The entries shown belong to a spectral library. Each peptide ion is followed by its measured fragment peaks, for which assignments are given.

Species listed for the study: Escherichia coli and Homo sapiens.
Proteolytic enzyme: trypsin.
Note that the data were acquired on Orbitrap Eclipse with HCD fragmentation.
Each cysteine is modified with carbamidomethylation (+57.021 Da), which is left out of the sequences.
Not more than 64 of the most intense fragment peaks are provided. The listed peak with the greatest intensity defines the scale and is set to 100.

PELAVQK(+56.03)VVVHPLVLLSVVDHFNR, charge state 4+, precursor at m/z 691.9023
BEGIN PEAKS
110.071 / 27 "immonium H"
120.080 / 37 "immonium F"
129.102 / 30
136.075 / 25
140.107 / 43
143.117 / 16 "internal AV-CO"
157.133 / 16 "internal LA-CO"
171.112 / 14 "internal AV"
175.118 / 27 "y1"
181.549 / 100
183.149 / 10 "internal PL-CO"
185.128 / 14 "internal LA"
185.164 / 11
187.143 / 15
199.107 / 45 "a2"
211.144 / 13 "internal PL"
215.139 / 13
227.102 / 92 "b2"
228.133 / 14 "internal VQ"
237.134 / 12 "internal VH"
242.150 / 14
287.148 / 15 "y4^2"
299.171 / 11 "internal AVQ"
310.212 / 13 "internal PLV"
340.186 / 39 "b3"
344.661 / 11 "y5^2"
394.195 / 11 "y6^2"
411.223 / 29 "b4"
411.295 / 11
412.255 / 13 "internal VQK(+56.03)"
483.295 / 10 "internal AVQK(+56.03)"
510.291 / 11 "b5"
516.295 / 12
573.288 / 42 "y4"
612.866 / 21
687.653 / 11
688.314 / 30 "y5"
710.084 / 15
740.418 / 14
743.421 / 14
746.433 / 10
754.932 / 25 "y13^2"
783.473 / 30 "b14^2"
786.130 / 11
787.383 / 32 "y6"
809.138 / 15 "y21^3"
814.456 / 13 "y14-H2O^2"
822.468 / 11 "b7"
823.960 / 13
840.516 / 12
847.169 / 20
880.391 / 11
886.453 / 16 "y7"
890.705 / 14
899.564 / 12
921.534 / 12 "b8"
922.532 / 26 "y16^2"
972.060 / 24 "y17^2"
973.480 / 53 "y8"
1064.123 / 18 "y18^2"
1086.563 / 25 "y9"
1119.651 / 14
1129.155 / 14
1508.845 / 30 "y13"
END PEAKS
Reliability: 90%